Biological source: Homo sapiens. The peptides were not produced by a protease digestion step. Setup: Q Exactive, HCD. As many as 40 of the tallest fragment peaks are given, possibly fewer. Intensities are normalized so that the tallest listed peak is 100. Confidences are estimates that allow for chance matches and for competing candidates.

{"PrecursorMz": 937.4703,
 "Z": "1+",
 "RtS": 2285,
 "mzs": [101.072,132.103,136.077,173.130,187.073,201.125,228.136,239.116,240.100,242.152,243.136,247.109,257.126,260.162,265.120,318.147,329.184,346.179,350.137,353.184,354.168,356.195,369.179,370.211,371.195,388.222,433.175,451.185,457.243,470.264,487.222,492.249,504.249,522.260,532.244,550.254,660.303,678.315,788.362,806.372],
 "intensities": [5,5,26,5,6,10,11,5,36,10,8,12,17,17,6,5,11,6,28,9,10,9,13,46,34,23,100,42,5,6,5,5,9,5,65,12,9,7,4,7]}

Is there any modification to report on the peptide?
No modification to report.

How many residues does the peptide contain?
Residue count: 8.

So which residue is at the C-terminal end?
Leucine or isoleucine (L/I)

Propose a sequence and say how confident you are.
1. DAYTVQQL: 0.99

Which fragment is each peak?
{"132.103": "y1", "260.162": "y2", "388.222": "y3", "187.073": "b2", "350.137": "b3", "451.185": "b4", "550.254": "b5", "678.315": "b6", "806.372": "b7", "242.152": "y2-18", "370.211": "y3-18", "470.264": "y4-17", "433.175": "b4-18", "532.244": "b5-18", "660.303": "b6-18", "788.362": "b7-18", "522.260": "a5", "173.130": "int TV-28", "201.125": "int TV", "228.136": "int VQ", "247.109": "int YT-18", "257.126": "int QQ", "265.120": "int YT", "329.184": "int TVQ", "356.195": "int VQQ", "457.243": "int TVQQ", "492.249": "int YTVQ", "101.072": "Imm-Q", "136.077": "Imm-Y"}

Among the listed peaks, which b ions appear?
b2, b3, b4, b5, b6 and b7.

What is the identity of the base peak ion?
That peak, m/z 433.175, is b4-18: the first 4 residues (DAYT), charge 1+ after loss of water.

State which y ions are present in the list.
y1, y2 and y3.